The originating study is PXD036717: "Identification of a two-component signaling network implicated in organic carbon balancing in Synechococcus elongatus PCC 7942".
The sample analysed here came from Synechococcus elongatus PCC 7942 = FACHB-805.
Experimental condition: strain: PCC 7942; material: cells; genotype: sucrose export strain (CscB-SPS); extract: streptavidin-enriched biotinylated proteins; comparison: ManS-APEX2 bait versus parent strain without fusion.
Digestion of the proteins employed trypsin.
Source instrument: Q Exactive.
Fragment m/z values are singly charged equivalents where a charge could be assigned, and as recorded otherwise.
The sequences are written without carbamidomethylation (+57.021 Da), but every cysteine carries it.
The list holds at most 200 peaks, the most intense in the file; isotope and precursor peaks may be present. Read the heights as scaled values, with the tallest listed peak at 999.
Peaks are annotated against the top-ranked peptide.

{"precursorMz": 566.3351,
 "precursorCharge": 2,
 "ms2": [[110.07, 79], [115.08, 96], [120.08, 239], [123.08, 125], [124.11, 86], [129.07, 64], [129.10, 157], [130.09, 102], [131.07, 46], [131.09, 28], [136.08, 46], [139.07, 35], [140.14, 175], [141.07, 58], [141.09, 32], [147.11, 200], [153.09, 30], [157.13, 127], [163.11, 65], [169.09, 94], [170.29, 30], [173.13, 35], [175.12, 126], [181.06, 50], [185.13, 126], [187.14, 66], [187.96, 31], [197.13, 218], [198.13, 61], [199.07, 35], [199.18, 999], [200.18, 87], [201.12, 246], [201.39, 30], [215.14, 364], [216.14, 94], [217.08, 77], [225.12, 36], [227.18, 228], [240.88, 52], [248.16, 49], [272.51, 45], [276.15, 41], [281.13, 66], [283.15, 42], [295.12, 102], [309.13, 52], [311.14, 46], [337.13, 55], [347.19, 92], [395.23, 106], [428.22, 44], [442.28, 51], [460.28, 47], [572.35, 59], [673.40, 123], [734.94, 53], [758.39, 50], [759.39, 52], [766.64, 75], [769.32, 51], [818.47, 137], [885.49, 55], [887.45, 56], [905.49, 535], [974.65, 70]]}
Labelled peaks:
147.11 y1 +K
276.15 y2 +E
347.19 y3 +A
460.28 y4 +L
818.47 y8
905.49 y9 +S
227.18 b2 +LL
129.10 y1-H2O
130.09 y1-NH3
199.18 a2
131.09 y1-NH3 isotope
200.18 a2 isotope
Match: LLSGTSLLAEK (99%)
PTMs: none
Precursor mass error: +0.8 ppm
Bonds covered: 6 of 10
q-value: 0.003
Species: Synechococcus elongatus
Measured neutral mass: 1130.656 Da
Order taken from the database: G4-L7